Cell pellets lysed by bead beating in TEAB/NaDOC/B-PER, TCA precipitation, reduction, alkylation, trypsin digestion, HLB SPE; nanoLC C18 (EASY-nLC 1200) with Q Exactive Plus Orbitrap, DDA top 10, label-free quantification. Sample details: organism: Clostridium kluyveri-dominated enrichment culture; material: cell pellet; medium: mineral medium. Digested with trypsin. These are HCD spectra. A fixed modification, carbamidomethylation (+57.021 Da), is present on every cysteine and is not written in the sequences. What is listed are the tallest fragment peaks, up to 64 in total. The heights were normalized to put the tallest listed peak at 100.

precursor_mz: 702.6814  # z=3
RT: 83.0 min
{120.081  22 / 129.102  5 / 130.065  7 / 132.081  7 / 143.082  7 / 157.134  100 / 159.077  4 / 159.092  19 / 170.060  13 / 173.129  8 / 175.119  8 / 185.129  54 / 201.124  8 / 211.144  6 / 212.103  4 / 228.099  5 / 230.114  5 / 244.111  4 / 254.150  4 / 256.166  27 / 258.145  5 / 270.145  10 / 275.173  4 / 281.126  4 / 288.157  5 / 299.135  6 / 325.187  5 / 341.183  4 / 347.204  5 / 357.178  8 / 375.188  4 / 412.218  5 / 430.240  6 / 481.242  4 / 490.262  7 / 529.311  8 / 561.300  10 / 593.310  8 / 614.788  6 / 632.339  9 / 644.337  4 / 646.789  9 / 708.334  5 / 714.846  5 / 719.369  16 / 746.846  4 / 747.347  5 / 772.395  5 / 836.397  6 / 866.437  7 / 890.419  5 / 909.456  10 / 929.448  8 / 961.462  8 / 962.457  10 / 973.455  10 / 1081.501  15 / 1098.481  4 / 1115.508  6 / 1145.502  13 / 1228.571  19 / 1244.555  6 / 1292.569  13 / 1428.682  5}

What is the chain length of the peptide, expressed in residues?
Residues: 20.

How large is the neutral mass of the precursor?
In daltons, 2105.022, from (m/z − 1.00728) × 3.

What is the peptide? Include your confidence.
{"AIAASSLSIFGDHQDVM(ox)ATR": 0.99}

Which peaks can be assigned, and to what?
175.119  y1
347.204  y3
593.310  y5
708.334  y6
836.397  y7
973.455  y8
1145.502  y10
1292.569  y11
646.789  y11 2+
746.846  y13 2+
890.419  y16 2+
961.462  y18 2+
185.129  b2
256.166  b3
430.240  y4-CH4SO
529.311  y5-CH4SO
644.337  y6-CH4SO
772.395  y7-CH4SO
909.456  y8-CH4SO
1081.501  y10-CH4SO
1228.571  y11-CH4SO
614.788  y11-CH4SO 2+
1428.682  y13-CH4SO
714.846  y13-CH4SO 2+
157.134  a2
143.082  AA internal
159.077  AS internal
173.129  SL-CO internal
201.124  SL internal
212.103  AAS-H2O internal
230.114  AAS internal
270.145  SSL-H2O internal
288.157  SSL internal
375.188  SSLS internal
120.081  Imm-F
747.347  y13 2+ iso1